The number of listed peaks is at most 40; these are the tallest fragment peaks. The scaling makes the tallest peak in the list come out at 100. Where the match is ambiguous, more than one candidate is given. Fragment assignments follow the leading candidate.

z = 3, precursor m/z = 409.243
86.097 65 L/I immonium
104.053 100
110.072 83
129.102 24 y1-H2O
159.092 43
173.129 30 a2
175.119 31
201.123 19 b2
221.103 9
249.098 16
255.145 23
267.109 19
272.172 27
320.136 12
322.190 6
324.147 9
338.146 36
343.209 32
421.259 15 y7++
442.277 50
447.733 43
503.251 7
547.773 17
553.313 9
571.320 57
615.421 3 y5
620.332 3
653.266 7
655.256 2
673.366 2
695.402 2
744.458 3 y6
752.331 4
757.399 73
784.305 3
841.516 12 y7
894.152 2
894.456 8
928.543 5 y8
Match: ISPSPELNLKK
Est. probability: 99%
Theoretical neutral mass: 1224.7078 Da; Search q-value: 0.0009

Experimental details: The sample under study is from Mus musculus. Experimental condition: material: nuclear extract; extract: GFP-trap immunoprecipitate. Cleavage enzyme: trypsin. MS instrument: Q Exactive HF-X | fragmentation: HCD.